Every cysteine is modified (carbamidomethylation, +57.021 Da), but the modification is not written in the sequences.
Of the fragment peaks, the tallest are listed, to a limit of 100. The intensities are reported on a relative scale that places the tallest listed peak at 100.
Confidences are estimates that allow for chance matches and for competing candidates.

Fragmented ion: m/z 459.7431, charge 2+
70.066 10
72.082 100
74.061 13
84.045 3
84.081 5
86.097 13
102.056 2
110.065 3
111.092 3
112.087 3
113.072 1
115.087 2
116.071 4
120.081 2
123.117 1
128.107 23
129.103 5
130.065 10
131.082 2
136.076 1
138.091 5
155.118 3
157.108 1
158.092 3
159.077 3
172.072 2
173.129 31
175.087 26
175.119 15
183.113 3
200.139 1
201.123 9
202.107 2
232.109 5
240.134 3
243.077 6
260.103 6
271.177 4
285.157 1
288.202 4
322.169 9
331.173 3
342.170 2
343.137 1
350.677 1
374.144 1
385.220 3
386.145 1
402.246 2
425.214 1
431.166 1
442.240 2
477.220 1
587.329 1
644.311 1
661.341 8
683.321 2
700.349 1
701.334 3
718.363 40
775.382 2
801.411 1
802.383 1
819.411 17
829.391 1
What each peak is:
175.119	y1 +R
288.202	y2 +L
402.246	y3 +N
661.341	y5 +W(+15.99)G
331.173	y5²⁺
718.363	y6 +G
819.411	y7 +T
201.123	b2 +VT
157.108	y1-H2O
158.092	y1-NH3
271.177	y2-NH3
385.220	y3-NH3
442.240	y4-NH3
644.311	y5-NH3
701.334	y6-NH3
802.383	y7-NH3
183.113	b2-H2O
240.134	b3-H2O
173.129	a2
131.082	internal TG-CO
159.077	internal TG
172.072	internal GN
232.109	internal GW(+15.99)-CO
260.103	internal GW(+15.99)
285.157	internal GNL
374.144	internal W(+15.99)GN
431.166	internal GW(+15.99)GN
72.082	imm. V
74.061	imm. T
86.097	imm. L/I
112.087	imm. R-NH3
Peptide candidates: {"VTGW(+15.99)GNLR": "moderate"}
Measured neutral mass: 917.472 Da

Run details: The sample comes from Rattus rattus. Protease used: trypsin. Spectra were acquired on Q Exactive HF.